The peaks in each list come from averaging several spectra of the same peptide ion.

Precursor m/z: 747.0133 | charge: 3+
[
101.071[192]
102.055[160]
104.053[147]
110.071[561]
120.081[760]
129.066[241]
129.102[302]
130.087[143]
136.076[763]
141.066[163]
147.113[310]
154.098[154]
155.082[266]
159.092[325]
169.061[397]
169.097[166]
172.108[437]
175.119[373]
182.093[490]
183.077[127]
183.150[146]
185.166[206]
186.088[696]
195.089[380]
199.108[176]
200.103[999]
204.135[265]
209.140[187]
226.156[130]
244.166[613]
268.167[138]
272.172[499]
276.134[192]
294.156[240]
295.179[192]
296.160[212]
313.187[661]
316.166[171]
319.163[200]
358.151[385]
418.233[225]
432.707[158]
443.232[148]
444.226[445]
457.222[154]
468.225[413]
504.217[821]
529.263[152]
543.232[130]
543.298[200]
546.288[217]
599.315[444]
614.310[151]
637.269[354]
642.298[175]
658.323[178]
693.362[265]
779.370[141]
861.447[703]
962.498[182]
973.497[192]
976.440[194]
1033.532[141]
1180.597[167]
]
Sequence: GQYGHVVIDMYPLEPGSNPK with a potassium ion in place of a proton (+37.956 Da) (unlocalised)
Match confidence: 90%
Protein match: Elongation factor G (fusA, P0A6M8)
Peak annotations:
imm Q	101.071
imm E	102.055
imm M	104.053
imm H	110.071
y1-H2O	129.102
y1-NH3	130.087
imm Y	136.076
y1	147.113
b2-NH3	169.061
b2	186.088
y2-H2O	226.156
y2	244.166
internal GHV	294.156
internal YGH	358.151
internal YGHV	457.222
b9++	504.217
b5	543.232
y6	599.315
a6	614.310
b6	642.298

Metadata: Derived from Escherichia coli. Fragmentation mode: HCD.